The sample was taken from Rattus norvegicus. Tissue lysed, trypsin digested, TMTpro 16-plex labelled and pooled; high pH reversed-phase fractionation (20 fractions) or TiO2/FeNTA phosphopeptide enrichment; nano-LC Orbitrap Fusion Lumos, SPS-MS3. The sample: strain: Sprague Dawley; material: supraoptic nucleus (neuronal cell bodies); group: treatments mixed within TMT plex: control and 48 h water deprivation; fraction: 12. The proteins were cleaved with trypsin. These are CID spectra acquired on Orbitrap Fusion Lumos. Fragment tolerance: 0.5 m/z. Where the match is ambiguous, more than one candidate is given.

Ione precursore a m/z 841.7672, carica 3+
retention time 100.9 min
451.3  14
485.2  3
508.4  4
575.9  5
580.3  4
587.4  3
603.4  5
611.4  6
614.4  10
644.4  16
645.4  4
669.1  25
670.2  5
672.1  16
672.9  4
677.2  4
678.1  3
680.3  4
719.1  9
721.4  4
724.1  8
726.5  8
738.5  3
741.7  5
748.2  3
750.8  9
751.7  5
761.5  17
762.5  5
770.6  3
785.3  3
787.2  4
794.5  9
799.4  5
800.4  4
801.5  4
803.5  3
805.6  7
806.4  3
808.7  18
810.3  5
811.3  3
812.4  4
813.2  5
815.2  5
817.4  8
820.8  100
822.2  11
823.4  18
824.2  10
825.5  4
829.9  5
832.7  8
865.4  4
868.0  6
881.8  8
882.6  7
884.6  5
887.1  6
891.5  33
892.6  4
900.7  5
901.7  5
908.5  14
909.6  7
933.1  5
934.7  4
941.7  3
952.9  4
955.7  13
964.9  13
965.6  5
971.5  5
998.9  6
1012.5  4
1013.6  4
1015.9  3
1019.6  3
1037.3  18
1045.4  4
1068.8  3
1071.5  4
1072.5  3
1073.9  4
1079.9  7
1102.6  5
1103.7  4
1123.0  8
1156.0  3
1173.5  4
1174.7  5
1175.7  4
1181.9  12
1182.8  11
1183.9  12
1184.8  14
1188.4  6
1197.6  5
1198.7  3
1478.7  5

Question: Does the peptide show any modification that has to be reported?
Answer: Yes; a TMTpro tag on the N-terminus and a TMTpro tag on K17.

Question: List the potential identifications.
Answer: [TMTpro]-PSMSDTNLAEAGHFFYK[TMTpro] (0.99)

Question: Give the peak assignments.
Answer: {"y1": 451.3, "y2": 614.4, "y3": 761.5, "y4": 908.5, "y6": 1102.6, "b12": 1478.7, "b13²⁺": 808.7, "b14²⁺": 881.8, "b15²⁺": 955.7, "y4-NH3": 891.5, "y3+i": 762.5, "y4-NH3+i": 892.6, "y4+i": 909.6}

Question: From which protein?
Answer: Piccolo (presynaptic cytomatrix protein) (Pclo, F1M7V4), residues 2937 to 2953.

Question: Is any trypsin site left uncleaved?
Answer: The peptide contains none.

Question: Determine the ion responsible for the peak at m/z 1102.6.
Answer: Peak m/z 1102.6 -> y6: the last 6 residues (GHFFYK), charge 1+.

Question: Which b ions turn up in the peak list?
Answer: b12, b13, b14 and b15.